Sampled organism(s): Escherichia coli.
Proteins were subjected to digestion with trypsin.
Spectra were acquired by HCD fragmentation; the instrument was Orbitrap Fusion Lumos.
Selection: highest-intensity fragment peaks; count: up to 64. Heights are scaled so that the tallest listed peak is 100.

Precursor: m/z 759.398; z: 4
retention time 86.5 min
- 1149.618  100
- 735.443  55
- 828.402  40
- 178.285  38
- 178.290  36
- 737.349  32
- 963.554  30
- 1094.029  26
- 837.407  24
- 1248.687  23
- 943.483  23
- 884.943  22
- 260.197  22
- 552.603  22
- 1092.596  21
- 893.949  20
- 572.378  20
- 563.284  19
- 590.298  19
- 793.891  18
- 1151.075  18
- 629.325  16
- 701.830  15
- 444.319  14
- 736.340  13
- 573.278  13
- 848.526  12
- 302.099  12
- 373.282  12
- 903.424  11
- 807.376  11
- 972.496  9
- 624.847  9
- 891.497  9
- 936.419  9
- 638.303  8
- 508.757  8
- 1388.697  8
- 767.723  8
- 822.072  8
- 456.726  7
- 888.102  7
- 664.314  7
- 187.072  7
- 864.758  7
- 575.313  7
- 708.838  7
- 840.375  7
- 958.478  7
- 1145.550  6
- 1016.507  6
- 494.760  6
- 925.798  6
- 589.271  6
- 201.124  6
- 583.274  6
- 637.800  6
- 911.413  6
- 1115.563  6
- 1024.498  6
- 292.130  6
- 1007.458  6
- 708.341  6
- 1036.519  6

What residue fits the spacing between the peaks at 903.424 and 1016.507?
Observed 113.083, residue mass 113.084, matched to leucine or isoleucine (L/I).

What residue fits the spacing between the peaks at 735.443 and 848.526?
That is a gap of 113.083, so it matches leucine or isoleucine (L/I) (residue mass 113.084).

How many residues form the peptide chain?
It has 27 residues.

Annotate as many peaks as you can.
y2 +IK = 260.197, y3 +L = 373.282, y4 +A = 444.319, y5 +Q = 572.378, y6 +Y = 735.443, y7 +L = 848.526, y8 +D = 963.554, y9 +E = 1092.596, y10 +G = 1149.618, y10²⁺ = 575.313, y11 +V = 1248.687, y11²⁺ = 624.847, b5 = 563.284, b8 +PEN = 903.424, b9 +L = 1016.507, b9²⁺ = 508.757, b10 +E = 1145.550, b10²⁺ = 573.278, b11²⁺ +E = 637.800, b12²⁺ +Q = 701.830, b13²⁺ +A = 737.349, b14²⁺ +I = 793.891, b15²⁺ +S = 837.407, b16²⁺ +L = 893.949, b17²⁺ +V = 943.483, b19²⁺ +GE = 1036.519, b20²⁺ +D = 1094.029, b15-H2O²⁺ = 828.402, b16-H2O²⁺ = 884.943, internal-GE = 187.072, internal-IS = 201.124, internal-YQ = 292.130, internal-GED = 302.099, internal-PENLE = 583.274, b11²⁺ iso1 = 638.303

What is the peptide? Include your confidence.
YGDKVPENLEEQAISLVGEDLYQALIK, near certain, 99%

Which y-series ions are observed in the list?
y2, y3, y4, y5, y6, y7, y8, y9, y10 and y11.